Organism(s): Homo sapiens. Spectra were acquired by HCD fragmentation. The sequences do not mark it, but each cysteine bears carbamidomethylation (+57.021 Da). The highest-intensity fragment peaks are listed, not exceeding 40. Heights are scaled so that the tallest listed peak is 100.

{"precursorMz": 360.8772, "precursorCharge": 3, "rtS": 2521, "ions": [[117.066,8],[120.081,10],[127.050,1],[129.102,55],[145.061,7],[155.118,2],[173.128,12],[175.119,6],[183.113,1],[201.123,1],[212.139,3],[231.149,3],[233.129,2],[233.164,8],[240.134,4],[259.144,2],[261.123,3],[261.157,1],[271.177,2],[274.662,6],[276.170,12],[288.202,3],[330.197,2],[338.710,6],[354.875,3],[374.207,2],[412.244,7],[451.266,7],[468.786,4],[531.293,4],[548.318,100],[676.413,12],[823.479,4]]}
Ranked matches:
1) GSLFKPYIR: 99%
Chemical formula: C52H81N13O12
Precursor mass error: -2.8 ppm
Explained intensity: 79%
Protein match: Pleckstrin homology domain-containing family G member 5 (PLEKHG5, O94827)
Neutral mass: 1079.610 Da
Stretches of unproven order: G1-S2
Fragment assignments: 117.066 [a2], 120.081 [imm F], 127.050 [b2-18], 145.061 [b2], 173.128 [internal SL-28], 175.119 [y1], 183.113 [internal SL-18], 201.123 [internal SL], 233.129 [internal PY-28], 233.164 [internal LF-28], 240.134 [b3-18], 261.123 [internal PY], 261.157 [internal LF], 271.177 [y2-17], 274.662 [y4^2], 276.170 [internal FK], 288.202 [y2], 330.197 [y5-17^2], 338.710 [y5^2], 354.875 [p-18^3], 374.207 [internal PYI], 412.244 [y6^2], 451.266 [y3], 468.786 [y7^2], 531.293 [y4-17], 548.318 [y4], 676.413 [y5], 823.479 [y6]